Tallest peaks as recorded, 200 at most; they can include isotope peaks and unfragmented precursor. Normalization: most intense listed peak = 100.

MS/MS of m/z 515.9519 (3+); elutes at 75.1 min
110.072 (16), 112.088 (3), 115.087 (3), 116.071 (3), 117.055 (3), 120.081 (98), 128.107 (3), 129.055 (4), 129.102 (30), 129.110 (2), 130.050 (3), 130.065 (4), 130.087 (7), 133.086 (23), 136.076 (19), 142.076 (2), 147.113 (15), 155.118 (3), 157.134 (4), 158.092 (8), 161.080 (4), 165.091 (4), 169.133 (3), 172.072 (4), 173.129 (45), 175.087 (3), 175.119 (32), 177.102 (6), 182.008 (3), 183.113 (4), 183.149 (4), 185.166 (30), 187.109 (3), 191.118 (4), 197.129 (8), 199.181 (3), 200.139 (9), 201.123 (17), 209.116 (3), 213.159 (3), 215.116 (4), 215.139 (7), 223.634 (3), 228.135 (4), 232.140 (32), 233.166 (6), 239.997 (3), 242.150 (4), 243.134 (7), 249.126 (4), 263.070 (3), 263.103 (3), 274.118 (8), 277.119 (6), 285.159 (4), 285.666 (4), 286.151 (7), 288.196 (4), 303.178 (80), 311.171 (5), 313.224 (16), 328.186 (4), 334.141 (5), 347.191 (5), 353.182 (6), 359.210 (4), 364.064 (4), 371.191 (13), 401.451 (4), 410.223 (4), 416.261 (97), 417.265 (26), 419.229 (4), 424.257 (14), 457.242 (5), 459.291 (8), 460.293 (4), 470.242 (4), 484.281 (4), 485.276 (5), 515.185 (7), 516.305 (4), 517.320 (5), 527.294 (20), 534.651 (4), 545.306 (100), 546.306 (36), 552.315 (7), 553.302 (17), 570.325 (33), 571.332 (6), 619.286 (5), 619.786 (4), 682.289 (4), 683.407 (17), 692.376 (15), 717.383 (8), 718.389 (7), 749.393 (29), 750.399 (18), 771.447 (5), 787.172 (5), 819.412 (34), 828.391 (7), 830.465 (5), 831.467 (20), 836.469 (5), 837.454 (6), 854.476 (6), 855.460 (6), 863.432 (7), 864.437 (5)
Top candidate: KALEQLNGFELAGR (0.99)
Modified residues: none
Theoretical neutral mass: 1544.8311 Da
Share of listed intensity explained: 62%
Cleavages seen: 11 of 13
From protein: RNA-binding protein 39 (RBM39, Q14498)
Observed mass: 1544.834 Da
Assigned peaks: 112.088 imm R-NH3, 120.081 imm F, 158.092 y1-NH3, 172.072 internal NG, 175.119 y1, 183.113 b2-NH3, 200.139 b2, 215.116 y2-NH3, 215.139 internal LE-CO, 228.135 internal LN, 232.140 y2, 242.150 internal QL, 243.134 internal LE, 249.126 internal FE-CO, 277.119 internal FE, 285.666 b5^2, 286.151 y3-NH3, 303.178 y3, 313.224 b3, 334.141 internal GFE, 353.182 internal LEQ-H2O, 371.191 internal LEQ, 416.261 y4, 417.265 y4+i, 419.229 b8-NH3^2, 424.257 b4-H2O, 527.294 y5-H2O, 545.306 y5, 546.306 y5+i, 552.315 b5-H2O, 553.302 b5-NH3, 570.325 b5, 571.332 b5+i, 683.407 b6, 692.376 y6, 749.393 y7, 750.399 y7+i, 836.469 b8-H2O, 837.454 b8-NH3, 854.476 b8, 863.432 y8, 864.437 y8+i

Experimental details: Sample organism: Homo sapiens. Experimental condition: strain: COLO320. Proteolysis: trypsin. Fragmented using HCD.